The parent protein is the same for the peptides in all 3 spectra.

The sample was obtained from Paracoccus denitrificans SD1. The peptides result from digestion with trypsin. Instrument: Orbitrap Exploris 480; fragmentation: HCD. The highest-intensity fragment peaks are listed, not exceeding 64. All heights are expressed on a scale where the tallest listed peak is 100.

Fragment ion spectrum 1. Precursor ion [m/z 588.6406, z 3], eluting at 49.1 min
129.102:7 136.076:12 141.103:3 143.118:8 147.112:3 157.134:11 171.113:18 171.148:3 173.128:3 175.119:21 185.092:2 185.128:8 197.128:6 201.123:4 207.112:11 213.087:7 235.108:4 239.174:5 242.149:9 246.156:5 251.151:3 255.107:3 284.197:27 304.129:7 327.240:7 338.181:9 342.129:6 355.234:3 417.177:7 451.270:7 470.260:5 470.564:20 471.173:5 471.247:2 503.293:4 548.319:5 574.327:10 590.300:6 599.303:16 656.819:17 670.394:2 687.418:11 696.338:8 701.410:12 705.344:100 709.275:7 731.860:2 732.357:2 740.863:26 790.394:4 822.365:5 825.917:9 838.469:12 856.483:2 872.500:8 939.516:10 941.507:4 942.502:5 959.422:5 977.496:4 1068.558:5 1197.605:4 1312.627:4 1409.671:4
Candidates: {"LGLAPDEETHIHIYR": "99%"}
Annotation:
* 175.119 = y1
* 338.181 = y2
* 451.270 = y3
* 701.410 = y5
* 838.469 = y6
* 939.516 = y7
* 470.260 = y7^2+
* 1068.558 = y8
* 1197.605 = y9
* 599.303 = y9^2+
* 1312.627 = y10
* 656.819 = y10^2+
* 1409.671 = y11
* 705.344 = y11^2+
* 740.863 = y12^2+
* 825.917 = y14^2+
* 171.113 = b2
* 284.197 = b3
* 355.234 = b4
* 590.300 = y9-18^2+
* 696.338 = y11-18^2+
* 731.860 = y12-18^2+
* 143.118 = a2
* 327.240 = a4
* 157.134 = int(LA-28)
* 185.092 = int(PD-28)
* 185.128 = int(LA)
* 213.087 = int(PD)
* 242.149 = int(GLA)
* 251.151 = int(HI)
* 342.129 = int(PDE)
* 471.173 = int(PDEE)
* 709.275 = int(PDEETH)
* 136.076 = immonium Y
* 732.357 = y12-18^2+ M+1

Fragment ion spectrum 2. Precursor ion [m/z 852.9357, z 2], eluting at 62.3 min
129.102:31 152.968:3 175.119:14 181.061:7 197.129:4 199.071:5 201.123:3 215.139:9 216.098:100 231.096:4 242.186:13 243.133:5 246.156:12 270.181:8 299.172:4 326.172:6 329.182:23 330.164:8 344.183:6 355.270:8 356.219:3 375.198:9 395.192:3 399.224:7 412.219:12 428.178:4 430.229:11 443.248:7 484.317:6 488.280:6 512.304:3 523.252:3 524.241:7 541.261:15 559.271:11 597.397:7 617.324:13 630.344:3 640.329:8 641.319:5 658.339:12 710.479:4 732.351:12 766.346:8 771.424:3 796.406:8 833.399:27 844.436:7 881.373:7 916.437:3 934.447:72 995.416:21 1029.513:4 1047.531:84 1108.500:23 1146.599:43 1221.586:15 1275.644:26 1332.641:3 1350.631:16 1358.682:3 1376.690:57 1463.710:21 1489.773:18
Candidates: {"SQITEVLTTDEIEAR": "99%"}
Annotation:
* 175.119 = y1
* 246.156 = y2
* 375.198 = y3
* 488.280 = y4
* 617.324 = y5
* 732.351 = y6
* 833.399 = y7
* 934.447 = y8
* 1047.531 = y9
* 1146.599 = y10
* 1275.644 = y11
* 1376.690 = y12
* 1489.773 = y13
* 216.098 = b2
* 329.182 = b3
* 430.229 = b4
* 559.271 = b5
* 658.339 = b6
* 771.424 = b7
* 916.437 = y8-18
* 1029.513 = y9-18
* 1358.682 = y12-18
* 199.071 = b2-17
* 412.219 = b4-18
* 541.261 = b5-18
* 640.329 = b6-18
* 641.319 = b6-17
* 630.344 = a6
* 197.129 = int(IT-18)
* 215.139 = int(IT)
* 231.096 = int(TE)
* 243.133 = int(EI)
* 326.172 = int(ITE-18)
* 330.164 = int(TEV)
* 344.183 = int(ITE)
* 443.248 = int(ITEV)

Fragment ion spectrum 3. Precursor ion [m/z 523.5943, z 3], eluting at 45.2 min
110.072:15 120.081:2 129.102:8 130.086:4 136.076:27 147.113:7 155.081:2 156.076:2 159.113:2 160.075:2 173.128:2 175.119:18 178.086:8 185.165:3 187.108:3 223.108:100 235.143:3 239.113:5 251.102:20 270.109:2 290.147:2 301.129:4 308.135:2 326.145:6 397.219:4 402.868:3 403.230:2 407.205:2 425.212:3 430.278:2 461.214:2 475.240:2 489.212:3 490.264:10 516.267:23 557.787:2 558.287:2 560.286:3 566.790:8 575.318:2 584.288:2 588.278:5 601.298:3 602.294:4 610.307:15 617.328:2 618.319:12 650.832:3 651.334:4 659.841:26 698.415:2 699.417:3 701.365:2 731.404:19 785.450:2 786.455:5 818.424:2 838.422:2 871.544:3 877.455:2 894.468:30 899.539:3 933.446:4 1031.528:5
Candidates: {"SYVSTHYLQSIDR": "99%"}
Annotation:
* 175.119 = y1
* 290.147 = y2
* 403.230 = y3
* 490.264 = y4
* 618.319 = y5
* 731.404 = y6
* 894.468 = y7
* 1031.528 = y8
* 516.267 = y8^2+
* 566.790 = y9^2+
* 610.307 = y10^2+
* 407.205 = y10^3+
* 659.841 = y11^2+
* 251.102 = b2
* 601.298 = y5-17
* 557.787 = y9-18^2+
* 650.832 = y11-18^2+
* 651.334 = y11-17^2+
* 933.446 = b8-18
* 223.108 = a2
* 159.113 = int(VS-28)
* 187.108 = int(VS)
* 239.113 = int(TH)
* 301.129 = int(HY)
* 308.135 = int(STH-18)
* 326.145 = int(STH)
* 425.212 = int(VSTH)
* 489.212 = int(STHY)
* 110.072 = immonium H
* 136.076 = immonium Y
* 558.287 = y9-18^2+ M+1

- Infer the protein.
  Helicase domain protein (Pden_3841, A1B8R3).

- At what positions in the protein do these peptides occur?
  SQITEVLTTDEIEAR (105-119), SYVSTHYLQSIDR (530-542), LGLAPDEETHIHIYR (546-560).

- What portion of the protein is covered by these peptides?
  43 of 636 residues; coverage 7%.